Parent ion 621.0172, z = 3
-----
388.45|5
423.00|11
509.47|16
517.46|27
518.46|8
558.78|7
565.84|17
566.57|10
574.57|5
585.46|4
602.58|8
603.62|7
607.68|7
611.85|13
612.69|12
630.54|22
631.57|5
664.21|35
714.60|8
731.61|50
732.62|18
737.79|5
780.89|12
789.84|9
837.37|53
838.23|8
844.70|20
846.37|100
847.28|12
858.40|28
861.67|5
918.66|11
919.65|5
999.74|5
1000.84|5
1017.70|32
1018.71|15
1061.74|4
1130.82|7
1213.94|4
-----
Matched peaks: 388.45 -> y3, 517.46 -> y4, 630.54 -> y5, 731.61 -> y6, 844.70 -> y7, 1000.84 -> y9, 574.57 -> y10^2, 789.84 -> y14^2, 846.37 -> y15^2, 861.67 -> b8, 918.66 -> b9, 1017.70 -> b10, 509.47 -> b10^2, 737.79 -> b14^2, 858.40 -> b16^2, 837.37 -> y15-18^2, 999.74 -> b10-18, 607.68 -> b12-18^2, 664.21 -> b13-18^2, 518.46 -> y4 isotope, 631.57 -> y5 isotope, 732.62 -> y6 isotope, 919.65 -> b9 isotope, 1018.71 -> b10 isotope
First choice: AVLDDSIFGVLTIEQIK (prob. 99%)
Chemical formula: C85H141N19O27; Precursor mass error: +2.9 ppm; Bonds covered: 11 of 16; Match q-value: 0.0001; Residues whose order the peaks leave open: A1-V2, D4-I7, Q15-I16

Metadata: The biological source of the sample is Selaginella moellendorffii. Experimental condition: run type: fraction series; material: green tissue; extract: native protein extract, size exclusion chromatography; fraction: SEC fraction 20. The enzyme used for digestion was trypsin. Measurements were performed with Orbitrap Fusion Lumos as the instrument. Fragments were measured at unit resolution, so match them within 0.5 m/z.